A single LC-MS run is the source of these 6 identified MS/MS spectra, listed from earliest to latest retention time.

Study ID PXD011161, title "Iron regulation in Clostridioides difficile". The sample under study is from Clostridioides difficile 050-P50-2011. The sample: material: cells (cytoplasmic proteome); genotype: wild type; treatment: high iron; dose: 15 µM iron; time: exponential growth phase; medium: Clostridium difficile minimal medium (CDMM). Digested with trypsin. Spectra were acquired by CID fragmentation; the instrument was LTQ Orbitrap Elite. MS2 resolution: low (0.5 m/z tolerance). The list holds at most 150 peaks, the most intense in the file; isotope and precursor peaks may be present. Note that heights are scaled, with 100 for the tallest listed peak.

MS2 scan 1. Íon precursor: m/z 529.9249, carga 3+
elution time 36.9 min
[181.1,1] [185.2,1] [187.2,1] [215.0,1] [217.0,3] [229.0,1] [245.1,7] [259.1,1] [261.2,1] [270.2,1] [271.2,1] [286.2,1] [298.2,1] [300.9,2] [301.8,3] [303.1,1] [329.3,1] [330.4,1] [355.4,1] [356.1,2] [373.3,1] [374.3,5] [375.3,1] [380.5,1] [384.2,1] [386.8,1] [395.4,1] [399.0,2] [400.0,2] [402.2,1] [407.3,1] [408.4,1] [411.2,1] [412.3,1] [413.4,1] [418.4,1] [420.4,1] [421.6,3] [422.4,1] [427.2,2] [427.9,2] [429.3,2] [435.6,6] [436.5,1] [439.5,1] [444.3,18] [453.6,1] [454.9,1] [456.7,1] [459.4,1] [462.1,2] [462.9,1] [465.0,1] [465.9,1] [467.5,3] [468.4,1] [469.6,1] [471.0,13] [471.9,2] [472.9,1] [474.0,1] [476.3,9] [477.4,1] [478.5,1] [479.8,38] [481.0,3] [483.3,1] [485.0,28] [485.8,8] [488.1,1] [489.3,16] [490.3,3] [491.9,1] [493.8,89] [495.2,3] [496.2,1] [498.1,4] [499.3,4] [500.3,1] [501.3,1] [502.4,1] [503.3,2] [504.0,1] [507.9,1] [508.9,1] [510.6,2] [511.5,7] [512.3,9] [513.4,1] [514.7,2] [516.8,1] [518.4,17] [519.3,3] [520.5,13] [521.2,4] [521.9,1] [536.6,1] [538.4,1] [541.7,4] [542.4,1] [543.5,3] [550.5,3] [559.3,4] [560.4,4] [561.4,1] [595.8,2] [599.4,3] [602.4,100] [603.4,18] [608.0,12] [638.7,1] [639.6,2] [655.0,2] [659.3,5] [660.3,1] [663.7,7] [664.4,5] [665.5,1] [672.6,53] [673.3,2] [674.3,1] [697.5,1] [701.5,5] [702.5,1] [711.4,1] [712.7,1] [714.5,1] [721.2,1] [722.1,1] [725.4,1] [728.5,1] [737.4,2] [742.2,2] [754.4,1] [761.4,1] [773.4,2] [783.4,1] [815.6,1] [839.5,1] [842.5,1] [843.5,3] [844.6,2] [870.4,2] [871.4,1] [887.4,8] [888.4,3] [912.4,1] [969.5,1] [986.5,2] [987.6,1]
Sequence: DEEERNNVIDINK
P(correct): 99%
Could also be: n/a
Residues whose order the peaks leave open: D1-E2, D10-K13
Labelled peaks:
m/z 602.4: y5
m/z 493.8: b8++
m/z 672.6: y11++
m/z 603.4: y5 iso1
m/z 444.3: b7++
m/z 489.3: y4
m/z 608.0: y10++ or b10++
m/z 887.4: b7
m/z 245.1: b2
m/z 701.5: y6
m/z 659.3: b5
m/z 217.0: a2
m/z 550.5: b9++
m/z 490.3: y4 iso1
m/z 301.8: y5++
m/z 543.5: y9++
m/z 888.4: b7 iso1
m/z 986.5: b8
m/z 660.3: b5 iso1
m/z 987.6: b8 iso1
m/z 702.5: y6 iso1

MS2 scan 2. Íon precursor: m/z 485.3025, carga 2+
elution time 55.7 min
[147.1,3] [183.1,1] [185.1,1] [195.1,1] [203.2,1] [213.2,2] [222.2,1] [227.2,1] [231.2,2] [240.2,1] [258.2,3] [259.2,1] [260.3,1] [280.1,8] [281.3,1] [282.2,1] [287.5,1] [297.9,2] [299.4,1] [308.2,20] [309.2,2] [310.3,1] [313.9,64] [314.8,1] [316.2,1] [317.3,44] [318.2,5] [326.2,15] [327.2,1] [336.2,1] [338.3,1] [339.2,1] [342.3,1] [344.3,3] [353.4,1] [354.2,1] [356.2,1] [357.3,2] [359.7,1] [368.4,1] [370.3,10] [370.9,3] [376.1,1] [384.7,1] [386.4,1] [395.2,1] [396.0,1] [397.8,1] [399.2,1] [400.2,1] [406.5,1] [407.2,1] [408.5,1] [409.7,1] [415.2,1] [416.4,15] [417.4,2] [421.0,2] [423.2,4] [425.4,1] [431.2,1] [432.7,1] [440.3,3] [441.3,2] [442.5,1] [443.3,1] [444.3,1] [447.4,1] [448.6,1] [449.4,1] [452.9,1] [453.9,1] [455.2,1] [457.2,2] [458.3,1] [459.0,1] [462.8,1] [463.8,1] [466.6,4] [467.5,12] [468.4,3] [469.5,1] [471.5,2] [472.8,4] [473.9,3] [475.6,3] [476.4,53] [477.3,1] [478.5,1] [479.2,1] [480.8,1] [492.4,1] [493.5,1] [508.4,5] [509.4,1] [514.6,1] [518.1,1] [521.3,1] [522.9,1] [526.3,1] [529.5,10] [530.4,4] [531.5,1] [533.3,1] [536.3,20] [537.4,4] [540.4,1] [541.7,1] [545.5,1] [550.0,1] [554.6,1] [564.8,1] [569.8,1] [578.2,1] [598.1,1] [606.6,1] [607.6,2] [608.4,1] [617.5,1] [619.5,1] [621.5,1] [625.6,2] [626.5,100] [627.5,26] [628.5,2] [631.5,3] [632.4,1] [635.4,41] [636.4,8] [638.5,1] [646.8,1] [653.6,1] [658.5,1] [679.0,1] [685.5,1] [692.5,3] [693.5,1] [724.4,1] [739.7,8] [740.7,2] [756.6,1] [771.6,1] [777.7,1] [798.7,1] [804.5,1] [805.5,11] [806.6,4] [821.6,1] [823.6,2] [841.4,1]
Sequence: ETLPIVGLK
P(correct): 99%
Could also be: n/a
Residues whose order the peaks leave open: E1-T2, G7-L8
Labelled peaks:
m/z 626.5: y6
m/z 313.9: y6++
m/z 476.4: parent-H2O++
m/z 317.3: y3
m/z 635.4: b6-H2O
m/z 627.5: y6 iso1
m/z 536.3: b5-H2O
m/z 326.2: b3-H2O
m/z 416.4: y4
m/z 805.5: b8-H2O
m/z 529.5: y5
m/z 370.3: y7++
m/z 739.7: y7
m/z 636.4: b6-H2O iso1
m/z 530.4: y5 iso1
m/z 537.4: b5-H2O iso1
m/z 806.6: b8-H2O iso1
m/z 147.1: y1
m/z 344.3: b3
m/z 692.5: b7-H2O
m/z 441.3: b4
m/z 213.2: b2-H2O
m/z 740.7: y7 iso1
m/z 417.4: y4 iso1
m/z 693.5: b7-H2O iso1

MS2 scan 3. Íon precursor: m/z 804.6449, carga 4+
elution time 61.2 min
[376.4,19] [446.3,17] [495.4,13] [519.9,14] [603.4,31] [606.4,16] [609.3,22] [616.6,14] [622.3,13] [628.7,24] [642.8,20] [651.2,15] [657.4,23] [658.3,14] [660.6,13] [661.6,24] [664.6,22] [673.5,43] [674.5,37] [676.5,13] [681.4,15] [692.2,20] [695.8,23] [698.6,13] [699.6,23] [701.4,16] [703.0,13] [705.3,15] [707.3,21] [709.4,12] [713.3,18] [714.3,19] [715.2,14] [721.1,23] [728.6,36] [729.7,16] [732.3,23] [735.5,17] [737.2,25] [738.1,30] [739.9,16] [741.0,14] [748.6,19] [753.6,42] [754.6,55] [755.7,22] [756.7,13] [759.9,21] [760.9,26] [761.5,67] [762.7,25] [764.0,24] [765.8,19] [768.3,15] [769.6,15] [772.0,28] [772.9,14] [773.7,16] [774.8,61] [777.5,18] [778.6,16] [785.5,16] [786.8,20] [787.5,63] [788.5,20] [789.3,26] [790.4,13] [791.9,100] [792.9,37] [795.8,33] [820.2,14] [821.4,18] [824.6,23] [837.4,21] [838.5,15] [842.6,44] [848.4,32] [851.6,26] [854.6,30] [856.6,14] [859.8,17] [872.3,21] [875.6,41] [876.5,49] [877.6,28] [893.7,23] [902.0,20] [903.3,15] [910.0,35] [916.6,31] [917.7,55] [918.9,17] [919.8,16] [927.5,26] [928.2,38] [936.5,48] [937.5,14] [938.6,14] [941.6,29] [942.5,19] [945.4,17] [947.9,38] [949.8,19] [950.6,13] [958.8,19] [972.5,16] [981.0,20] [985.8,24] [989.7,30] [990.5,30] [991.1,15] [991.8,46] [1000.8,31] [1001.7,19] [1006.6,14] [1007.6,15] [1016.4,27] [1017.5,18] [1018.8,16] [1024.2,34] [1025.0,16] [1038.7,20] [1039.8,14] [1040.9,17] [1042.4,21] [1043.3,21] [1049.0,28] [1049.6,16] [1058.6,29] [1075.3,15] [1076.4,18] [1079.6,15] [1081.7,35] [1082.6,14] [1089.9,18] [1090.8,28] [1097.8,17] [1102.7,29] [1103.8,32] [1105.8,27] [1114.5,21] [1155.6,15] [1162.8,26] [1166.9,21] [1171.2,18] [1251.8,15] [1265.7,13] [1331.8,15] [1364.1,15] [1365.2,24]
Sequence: IIDKENYLLNQENNTLDM[Oxidation]YNSANIQTK
P(correct): 99%
Could also be: n/a
Residues whose order the peaks leave open: I1-Y7, E12-N14, S21-A22, N23-I24, Q25-K27
Labelled peaks:
m/z 761.5: y7
m/z 876.5: b7
m/z 936.5: y16++
m/z 875.6: y8
m/z 1000.8: y17++
m/z 603.4: y5
m/z 989.7: b8
m/z 1102.7: b9
m/z 877.6: b7 iso1
m/z 1016.4: b17++
m/z 851.6: b14++
m/z 1038.7: y9
m/z 902.0: b15++
m/z 958.8: b16++
m/z 376.4: y3
m/z 1089.9: b18++
m/z 1039.8: y9 iso1

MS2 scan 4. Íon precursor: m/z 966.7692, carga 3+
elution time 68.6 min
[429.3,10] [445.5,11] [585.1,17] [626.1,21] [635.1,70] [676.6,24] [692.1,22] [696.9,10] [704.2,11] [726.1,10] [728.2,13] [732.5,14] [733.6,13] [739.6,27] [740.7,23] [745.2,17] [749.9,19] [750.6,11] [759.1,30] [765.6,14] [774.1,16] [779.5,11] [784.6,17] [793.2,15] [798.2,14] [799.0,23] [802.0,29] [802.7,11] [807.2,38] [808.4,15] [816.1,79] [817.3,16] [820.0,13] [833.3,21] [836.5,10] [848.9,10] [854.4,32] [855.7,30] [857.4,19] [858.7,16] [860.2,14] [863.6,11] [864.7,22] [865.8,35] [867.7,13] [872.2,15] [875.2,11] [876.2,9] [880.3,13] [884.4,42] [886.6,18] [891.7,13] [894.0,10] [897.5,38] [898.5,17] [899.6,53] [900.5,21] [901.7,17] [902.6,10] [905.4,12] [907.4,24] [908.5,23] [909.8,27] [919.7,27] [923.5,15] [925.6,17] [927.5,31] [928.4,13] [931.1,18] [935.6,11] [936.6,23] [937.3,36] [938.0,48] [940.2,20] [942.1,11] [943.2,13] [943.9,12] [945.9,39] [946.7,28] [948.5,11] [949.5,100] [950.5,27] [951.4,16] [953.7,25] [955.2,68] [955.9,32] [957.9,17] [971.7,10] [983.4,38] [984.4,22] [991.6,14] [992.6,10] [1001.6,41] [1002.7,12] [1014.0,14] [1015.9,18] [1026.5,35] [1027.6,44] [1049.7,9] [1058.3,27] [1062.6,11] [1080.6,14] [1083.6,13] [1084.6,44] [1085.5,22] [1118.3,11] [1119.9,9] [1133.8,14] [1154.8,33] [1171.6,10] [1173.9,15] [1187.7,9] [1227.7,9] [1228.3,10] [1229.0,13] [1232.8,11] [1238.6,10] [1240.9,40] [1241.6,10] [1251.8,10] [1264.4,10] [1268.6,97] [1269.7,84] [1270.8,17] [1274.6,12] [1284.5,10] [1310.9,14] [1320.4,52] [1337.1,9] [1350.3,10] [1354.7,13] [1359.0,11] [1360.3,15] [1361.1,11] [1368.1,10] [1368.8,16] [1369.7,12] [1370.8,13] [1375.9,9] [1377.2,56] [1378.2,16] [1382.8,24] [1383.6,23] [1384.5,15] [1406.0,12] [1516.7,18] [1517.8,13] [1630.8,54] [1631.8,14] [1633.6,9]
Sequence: DFGVDHIIEGGQTM[Oxidation]NPSTEDFM[Oxidation]NAIK
P(correct): 99%
Could also be: n/a
Residues whose order the peaks leave open: D1-V4, D5-I8, G11-T13, N15-P16, F21-M22, I25-K26
Labelled peaks:
m/z 949.5: b18-H2O++
m/z 1268.6: y11 or b12
m/z 816.1: y14++ or b15++
m/z 635.1: b12++ or y11++
m/z 1630.8: y14 or b15
m/z 1320.4: b24++
m/z 1084.6: y9
m/z 1001.6: y18++
m/z 1240.9: y22++
m/z 897.5: b8
m/z 983.4: y8
m/z 937.3: y17++
m/z 1026.5: b9
m/z 854.4: y7
m/z 759.1: b14++
m/z 1085.5: y9 iso1
m/z 984.4: y8 iso1
m/z 1516.7: b14
m/z 898.5: b8 iso1
m/z 1080.6: b20++
m/z 765.6: y13++
m/z 1517.8: b14 iso1
m/z 1083.6: b10
m/z 1284.5: b23++
m/z 1171.6: y10
m/z 1227.7: b22++

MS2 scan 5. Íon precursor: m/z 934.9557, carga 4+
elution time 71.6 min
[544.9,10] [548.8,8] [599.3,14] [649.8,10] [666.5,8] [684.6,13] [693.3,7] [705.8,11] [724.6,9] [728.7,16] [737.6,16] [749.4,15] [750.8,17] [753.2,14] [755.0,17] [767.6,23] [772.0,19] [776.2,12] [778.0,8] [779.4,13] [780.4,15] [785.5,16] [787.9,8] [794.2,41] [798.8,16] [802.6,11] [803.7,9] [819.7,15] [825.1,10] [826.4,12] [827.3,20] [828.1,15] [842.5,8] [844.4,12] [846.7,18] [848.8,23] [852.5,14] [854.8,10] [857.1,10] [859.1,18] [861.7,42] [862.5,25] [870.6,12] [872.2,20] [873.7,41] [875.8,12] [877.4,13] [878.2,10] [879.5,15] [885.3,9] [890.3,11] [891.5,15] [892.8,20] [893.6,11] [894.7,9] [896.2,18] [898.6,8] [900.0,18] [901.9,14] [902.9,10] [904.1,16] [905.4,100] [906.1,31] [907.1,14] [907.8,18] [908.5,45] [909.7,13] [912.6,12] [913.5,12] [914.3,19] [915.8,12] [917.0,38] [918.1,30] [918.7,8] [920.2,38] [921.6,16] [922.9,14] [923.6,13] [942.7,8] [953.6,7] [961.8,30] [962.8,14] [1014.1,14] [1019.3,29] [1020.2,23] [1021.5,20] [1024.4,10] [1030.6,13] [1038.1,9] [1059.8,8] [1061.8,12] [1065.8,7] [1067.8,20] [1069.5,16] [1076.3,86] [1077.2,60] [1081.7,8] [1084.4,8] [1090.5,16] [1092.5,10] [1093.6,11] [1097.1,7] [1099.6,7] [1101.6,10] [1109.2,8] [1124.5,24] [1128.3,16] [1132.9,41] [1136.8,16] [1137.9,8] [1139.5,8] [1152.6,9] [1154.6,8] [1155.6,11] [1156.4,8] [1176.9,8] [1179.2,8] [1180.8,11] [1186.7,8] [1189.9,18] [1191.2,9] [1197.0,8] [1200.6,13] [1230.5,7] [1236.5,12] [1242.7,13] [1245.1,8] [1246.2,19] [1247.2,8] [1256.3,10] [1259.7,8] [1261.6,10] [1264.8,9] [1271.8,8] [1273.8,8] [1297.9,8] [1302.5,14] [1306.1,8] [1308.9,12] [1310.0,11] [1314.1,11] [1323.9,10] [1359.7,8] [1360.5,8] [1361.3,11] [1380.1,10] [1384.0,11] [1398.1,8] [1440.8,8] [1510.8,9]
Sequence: KDNEEVEQEEENLNDISPDIILDKPVENNQVK
P(correct): 90%
Could also be: n/a
Residues whose order the peaks leave open: K1-E7, Q8-E10, P18-K32
Labelled peaks:
m/z 905.4: y16++
m/z 1076.3: y19++
m/z 908.5: b15++
m/z 861.7: y15++
m/z 1132.9: y20++
m/z 794.2: b13++
m/z 961.8: y17++
m/z 1019.3: y18++
m/z 1189.9: y21++
m/z 844.4: b7
m/z 1230.5: b10

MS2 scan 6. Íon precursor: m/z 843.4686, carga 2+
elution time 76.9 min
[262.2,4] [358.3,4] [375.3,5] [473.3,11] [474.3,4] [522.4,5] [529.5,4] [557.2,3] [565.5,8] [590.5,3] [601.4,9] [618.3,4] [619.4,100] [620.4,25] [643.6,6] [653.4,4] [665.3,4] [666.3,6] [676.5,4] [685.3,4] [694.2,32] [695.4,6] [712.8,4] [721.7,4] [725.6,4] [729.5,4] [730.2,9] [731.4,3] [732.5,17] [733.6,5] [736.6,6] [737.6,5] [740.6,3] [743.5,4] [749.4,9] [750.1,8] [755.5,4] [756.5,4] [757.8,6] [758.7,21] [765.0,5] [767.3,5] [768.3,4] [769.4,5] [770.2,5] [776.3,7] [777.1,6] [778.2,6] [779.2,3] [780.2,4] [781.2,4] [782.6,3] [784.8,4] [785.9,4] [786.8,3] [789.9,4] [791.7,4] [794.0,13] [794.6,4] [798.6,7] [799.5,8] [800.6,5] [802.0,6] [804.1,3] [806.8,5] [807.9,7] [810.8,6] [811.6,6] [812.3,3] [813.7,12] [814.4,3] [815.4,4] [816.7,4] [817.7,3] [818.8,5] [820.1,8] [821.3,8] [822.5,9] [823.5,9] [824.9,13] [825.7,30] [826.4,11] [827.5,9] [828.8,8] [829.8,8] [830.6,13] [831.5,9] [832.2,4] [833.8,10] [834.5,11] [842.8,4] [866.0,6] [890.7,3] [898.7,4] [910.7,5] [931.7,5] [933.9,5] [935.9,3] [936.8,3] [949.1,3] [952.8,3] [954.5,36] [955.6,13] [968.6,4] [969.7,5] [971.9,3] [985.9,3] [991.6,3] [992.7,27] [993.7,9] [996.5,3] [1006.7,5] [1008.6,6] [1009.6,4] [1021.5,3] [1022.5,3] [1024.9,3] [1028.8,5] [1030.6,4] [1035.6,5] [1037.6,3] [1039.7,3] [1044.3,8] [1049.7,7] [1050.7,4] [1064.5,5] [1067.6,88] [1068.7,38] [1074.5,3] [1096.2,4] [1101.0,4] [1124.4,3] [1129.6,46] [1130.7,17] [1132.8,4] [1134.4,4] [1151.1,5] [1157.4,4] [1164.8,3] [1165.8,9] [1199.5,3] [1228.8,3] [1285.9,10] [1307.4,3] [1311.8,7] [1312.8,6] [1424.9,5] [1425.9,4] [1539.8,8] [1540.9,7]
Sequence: VAETGVHFLIPFLDK
P(correct): 99%
Could also be: n/a
Residues whose order the peaks leave open: F8-L9
Labelled peaks:
m/z 619.4: y5
m/z 1067.6: b10
m/z 1129.6: y9
m/z 1068.7: b10 iso1
m/z 954.5: b9
m/z 694.2: y12++
m/z 992.7: y8
m/z 620.4: y5 iso1
m/z 758.7: y13++
m/z 732.5: y6
m/z 1130.7: y9 iso1
m/z 955.6: b9 iso1
m/z 794.0: y14++
m/z 834.5: parent-H2O++
m/z 1285.9: y11
m/z 993.7: y8 iso1
m/z 601.4: y5-H2O
m/z 823.5: b8-H2O
m/z 565.5: y9++
m/z 1539.8: b14
m/z 1049.7: b10-H2O
m/z 1540.9: b14 iso1
m/z 1311.8: b12
m/z 1312.8: b12 iso1
m/z 1424.9: b13
m/z 522.4: y4
m/z 733.6: y6 iso1
m/z 375.3: y3
m/z 262.2: y2
m/z 1425.9: b13 iso1
m/z 1050.7: b10-H2O iso1
m/z 557.2: b6
m/z 1228.8: y10